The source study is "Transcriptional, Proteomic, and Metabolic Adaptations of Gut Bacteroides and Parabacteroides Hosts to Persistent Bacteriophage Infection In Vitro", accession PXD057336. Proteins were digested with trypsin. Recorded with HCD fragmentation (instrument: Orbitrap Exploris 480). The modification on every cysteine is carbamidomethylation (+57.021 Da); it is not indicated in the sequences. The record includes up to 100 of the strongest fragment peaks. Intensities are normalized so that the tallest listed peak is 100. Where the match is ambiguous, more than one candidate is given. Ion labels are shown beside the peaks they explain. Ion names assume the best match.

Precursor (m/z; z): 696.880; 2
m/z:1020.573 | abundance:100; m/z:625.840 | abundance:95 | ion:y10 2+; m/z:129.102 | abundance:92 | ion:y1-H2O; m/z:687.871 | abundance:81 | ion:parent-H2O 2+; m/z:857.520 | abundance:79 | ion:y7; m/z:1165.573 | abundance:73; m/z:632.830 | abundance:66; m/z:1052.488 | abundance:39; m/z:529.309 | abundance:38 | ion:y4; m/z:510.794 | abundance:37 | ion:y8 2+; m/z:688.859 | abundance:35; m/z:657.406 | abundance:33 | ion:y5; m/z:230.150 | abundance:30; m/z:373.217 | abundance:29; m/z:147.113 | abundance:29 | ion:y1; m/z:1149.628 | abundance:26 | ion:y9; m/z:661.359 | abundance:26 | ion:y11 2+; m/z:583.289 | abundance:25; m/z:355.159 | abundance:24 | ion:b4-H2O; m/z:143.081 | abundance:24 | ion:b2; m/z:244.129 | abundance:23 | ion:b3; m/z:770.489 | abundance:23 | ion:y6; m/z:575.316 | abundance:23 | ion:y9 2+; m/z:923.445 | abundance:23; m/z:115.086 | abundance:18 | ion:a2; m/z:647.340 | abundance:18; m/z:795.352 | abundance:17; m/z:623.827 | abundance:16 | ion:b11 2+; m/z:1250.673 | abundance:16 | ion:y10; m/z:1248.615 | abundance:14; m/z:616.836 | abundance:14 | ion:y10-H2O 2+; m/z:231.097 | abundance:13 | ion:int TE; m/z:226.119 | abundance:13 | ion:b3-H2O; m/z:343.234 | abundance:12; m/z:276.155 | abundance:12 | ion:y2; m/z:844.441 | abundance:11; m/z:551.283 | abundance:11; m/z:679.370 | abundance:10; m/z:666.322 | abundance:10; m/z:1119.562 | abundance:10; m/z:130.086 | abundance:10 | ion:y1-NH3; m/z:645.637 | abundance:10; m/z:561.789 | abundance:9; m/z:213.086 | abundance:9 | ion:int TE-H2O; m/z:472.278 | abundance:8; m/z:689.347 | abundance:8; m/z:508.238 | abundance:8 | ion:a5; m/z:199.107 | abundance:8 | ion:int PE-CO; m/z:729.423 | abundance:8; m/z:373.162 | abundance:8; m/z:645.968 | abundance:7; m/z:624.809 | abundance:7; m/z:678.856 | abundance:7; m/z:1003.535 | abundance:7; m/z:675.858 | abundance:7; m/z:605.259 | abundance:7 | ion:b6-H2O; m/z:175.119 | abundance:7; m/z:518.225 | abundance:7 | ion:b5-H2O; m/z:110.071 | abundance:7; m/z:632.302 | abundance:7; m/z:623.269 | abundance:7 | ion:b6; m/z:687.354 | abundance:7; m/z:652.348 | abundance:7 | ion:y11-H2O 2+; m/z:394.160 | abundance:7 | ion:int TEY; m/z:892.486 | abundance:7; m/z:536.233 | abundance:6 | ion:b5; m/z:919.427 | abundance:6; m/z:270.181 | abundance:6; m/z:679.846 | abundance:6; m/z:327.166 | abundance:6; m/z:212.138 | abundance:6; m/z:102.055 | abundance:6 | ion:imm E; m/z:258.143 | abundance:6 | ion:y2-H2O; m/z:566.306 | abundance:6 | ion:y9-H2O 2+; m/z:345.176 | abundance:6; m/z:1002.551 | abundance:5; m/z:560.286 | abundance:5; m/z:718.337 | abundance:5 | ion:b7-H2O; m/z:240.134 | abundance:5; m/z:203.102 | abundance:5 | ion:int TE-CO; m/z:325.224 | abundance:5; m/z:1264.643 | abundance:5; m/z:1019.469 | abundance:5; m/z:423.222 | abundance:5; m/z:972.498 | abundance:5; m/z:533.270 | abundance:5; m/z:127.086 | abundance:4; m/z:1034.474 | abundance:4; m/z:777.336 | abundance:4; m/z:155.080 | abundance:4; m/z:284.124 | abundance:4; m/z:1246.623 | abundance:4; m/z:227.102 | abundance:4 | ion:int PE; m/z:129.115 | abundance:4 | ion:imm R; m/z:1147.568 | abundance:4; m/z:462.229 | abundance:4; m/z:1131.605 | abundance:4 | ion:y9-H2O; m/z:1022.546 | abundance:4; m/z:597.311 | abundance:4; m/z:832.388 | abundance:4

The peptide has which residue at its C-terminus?
Lysine, symbol K.

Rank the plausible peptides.
AATEYSLKRPEK
Estimated probability: 0.99
Other candidates: -
Probable second peptide in the scan: TKLEKEDQFEK, 2+, precursor 697.86. Ions: b2 = 230.150, b3 = 343.234, y3 = 423.222, b4 = 472.278, y4 = 551.283, y6 = 795.352, b7 = 844.441, y7 = 923.445, b8 = 972.498, y8 = 1052.488, b9 = 1119.562, y9 = 1165.573, b10 = 1248.615